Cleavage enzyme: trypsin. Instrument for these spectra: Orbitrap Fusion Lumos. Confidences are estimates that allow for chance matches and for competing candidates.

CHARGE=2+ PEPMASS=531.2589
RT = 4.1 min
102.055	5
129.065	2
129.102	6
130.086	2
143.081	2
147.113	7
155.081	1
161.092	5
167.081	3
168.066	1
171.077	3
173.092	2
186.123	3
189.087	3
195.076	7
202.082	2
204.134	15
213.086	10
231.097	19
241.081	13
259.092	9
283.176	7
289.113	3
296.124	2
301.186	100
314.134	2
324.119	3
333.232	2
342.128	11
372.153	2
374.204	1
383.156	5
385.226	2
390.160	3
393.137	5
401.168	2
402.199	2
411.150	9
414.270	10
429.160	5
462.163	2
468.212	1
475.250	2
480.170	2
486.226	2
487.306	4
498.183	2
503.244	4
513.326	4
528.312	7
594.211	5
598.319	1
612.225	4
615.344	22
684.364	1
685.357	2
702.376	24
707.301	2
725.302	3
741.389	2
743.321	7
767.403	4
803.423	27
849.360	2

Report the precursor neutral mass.
1060.503 Da = 2 × (m/z − 1.00728).

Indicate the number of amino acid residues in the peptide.
The peptide has 10 residues.

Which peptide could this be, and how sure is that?
EETSSNLPGK
Certainty: 99%

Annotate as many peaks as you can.
a1 (102.06) | y1-H2O (129.10) | y1-NH3 (130.09) | y1 (147.11) | int(PG) (155.08) | int(TS-CO) (161.09) | int(TS-H2O) (171.08) | y2-H2O (186.12) | int(TS) (189.09) | int(SN) (202.08) | y2 (204.13) | a2 (231.10) | b2-H2O (241.08) | b2 (259.09) | y3-H2O (283.18) | int(SSN) (289.11) | y3 (301.19) | b3-H2O (342.13) | int(TSSN) (390.16) | int(SSNL) (402.20) | y4 (414.27) | b4-H2O (429.16) | y5 (528.31) | y6-NH3 (598.32) | y6 (615.34) | y7-H2O (684.36) | y7 (702.38) | b7-H2O (743.32) | y8 (803.42)